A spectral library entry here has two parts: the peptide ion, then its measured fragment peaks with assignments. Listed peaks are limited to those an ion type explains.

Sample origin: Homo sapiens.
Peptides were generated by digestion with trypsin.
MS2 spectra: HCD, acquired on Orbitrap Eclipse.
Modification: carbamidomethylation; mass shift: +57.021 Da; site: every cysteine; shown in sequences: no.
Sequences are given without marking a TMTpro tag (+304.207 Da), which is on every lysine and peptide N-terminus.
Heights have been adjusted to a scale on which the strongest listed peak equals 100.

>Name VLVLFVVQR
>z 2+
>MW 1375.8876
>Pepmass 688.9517
120.081   100 = imm. F
158.092   14 = y1-NH3
175.119   49 = y1
286.151   27 = y2-NH3
303.178   10 = y2
305.215   25 = whole tag
376.288   27 = a1
402.246   13 = y3
404.283   43 = b1
517.368   14 = b2
616.436   44 = b3
729.520   34 = b4
876.587   22 = b5
973.621   11 = y8
Confidence in the match: confident, 99%

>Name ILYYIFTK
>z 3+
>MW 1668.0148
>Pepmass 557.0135
120.080   48 = imm. F
136.075   99 = imm. Y
249.159   7 = internal LY-CO
277.154   5 = internal LY
305.214   16 = whole tag
390.303   17 = a1
418.298   49 = b1
451.319   61 = y1
503.387   4 = a2
531.382   79 = b2
552.367   40 = y2
666.450   17 = a3
681.426   6 = y3-H2O
694.446   100 = b3
699.436   31 = y3
812.521   4 = y4
829.512   15 = a4
857.508   44 = b4
Confidence in the match: confident, 99%

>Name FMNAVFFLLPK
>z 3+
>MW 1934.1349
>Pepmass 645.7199
120.081   88 = imm. F
267.149   10 = internal FF-CO
274.690   9 = y2^2
295.144   6 = internal FF
305.214   10 = whole tag
424.289   3 = a1
451.320   35 = y1
452.283   15 = b1
548.373   100 = y2
583.324   11 = b2
661.456   7 = y3
697.366   39 = b3
740.409   7 = a4
768.403   87 = b4
839.477   7 = a5
867.472   49 = b5
986.543   5 = a6
1014.542   17 = b6
1015.542   22 = b6 13C
Confidence in the match: confident, 99%

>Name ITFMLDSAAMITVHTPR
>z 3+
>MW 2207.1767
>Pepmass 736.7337
110.071   27 = imm. H
120.081   19 = imm. F
175.119   13 = y1
181.097   11 = internal TP-H2O
199.107   8 = internal TP
229.118   7 = internal LD
239.113   11 = internal HT
272.171   13 = y2
305.214   18 = whole tag
338.182   13 = internal TVH
373.219   9 = y3
390.303   13 = a1
418.299   47 = b1
501.336   8 = b2-H2O
510.277   14 = y4
519.346   30 = b2
609.346   10 = y5
638.420   9 = a3
648.403   15 = b3-H2O
666.415   100 = b3
710.394   34 = y6
797.455   84 = b4
805.471   11 = y7-H2O
823.478   24 = y7
910.541   9 = b5
954.518   20 = y8
1025.559   30 = b6
1026.562   32 = b6 13C
1096.591   9 = y10
1097.598   9 = y10 13C
1183.626   11 = b8
Confidence in the match: confident, 99%